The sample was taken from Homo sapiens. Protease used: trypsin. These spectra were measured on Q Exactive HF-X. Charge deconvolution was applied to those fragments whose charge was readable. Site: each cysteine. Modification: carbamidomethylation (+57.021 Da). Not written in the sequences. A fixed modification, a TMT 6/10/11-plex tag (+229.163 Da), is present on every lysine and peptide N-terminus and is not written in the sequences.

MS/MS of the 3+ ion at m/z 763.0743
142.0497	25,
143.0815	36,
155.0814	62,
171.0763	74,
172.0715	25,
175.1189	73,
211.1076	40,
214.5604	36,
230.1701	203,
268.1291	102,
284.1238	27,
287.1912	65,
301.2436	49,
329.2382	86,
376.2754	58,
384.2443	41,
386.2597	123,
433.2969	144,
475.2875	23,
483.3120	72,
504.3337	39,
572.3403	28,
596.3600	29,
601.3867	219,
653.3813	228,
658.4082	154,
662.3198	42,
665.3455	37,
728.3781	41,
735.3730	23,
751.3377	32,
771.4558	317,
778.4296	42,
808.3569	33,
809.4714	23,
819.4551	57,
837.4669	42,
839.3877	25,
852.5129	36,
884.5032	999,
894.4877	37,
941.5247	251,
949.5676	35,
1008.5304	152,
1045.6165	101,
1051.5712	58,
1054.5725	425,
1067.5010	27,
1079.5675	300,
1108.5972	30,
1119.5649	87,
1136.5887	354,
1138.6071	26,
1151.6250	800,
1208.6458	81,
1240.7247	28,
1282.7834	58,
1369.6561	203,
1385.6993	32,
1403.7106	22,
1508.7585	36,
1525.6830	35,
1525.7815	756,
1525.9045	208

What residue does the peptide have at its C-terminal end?
K, lysine.

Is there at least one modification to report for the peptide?
Yes. The peptide carries the following: oxidation on P4, oxidation on P13, oxidation on P15 and oxidation on P16.

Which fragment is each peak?
884.5032 -> y7 | 1151.6250 -> y10 | 1054.5725 -> y9 | 1136.5887 -> b11 | 771.4558 -> y6 | 1079.5675 -> b10 | 941.5247 -> y8 | 653.3813 -> b5 | 601.3867 -> y4 | 230.1701 -> cleaved tag | 658.4082 -> y5 | 1008.5304 -> b9 | 433.2969 -> y2 | 386.2597 -> b2 | 268.1291 -> GPP(+15.99) internal | 1119.5649 -> b11-NH3 | 329.2382 -> b1 | 1208.6458 -> y11 | 171.0763 -> P(+15.99)G internal | 483.3120 -> b3 | 155.0814 -> GP internal | 1051.5712 -> a10 | 376.2754 -> y1 | 819.4551 -> b7-H2O | 301.2436 -> a1 | 837.4669 -> b7 | 211.1076 -> PP(+15.99) internal | 504.3337 -> y3 | 894.4877 -> b8 | 143.0815 -> P(+15.99)G-CO internal | 1385.6993 -> b14-H2O | 1108.5972 -> a11 | 596.3600 -> b4 | 284.1238 -> P(+15.99)GP(+15.99) internal | 172.0715 -> GN internal | 809.4714 -> a7 | 1403.7106 -> b14

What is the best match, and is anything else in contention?
VGPP(+15.99)GPSGNAGPP(+15.99)GP(+15.99)P(+15.99)GPAGK
Match probability: 90%

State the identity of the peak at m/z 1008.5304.
m/z 1008.5304 is labelled b9, which refers to the first 9 residues (VGPPGPSGN), charge 1+.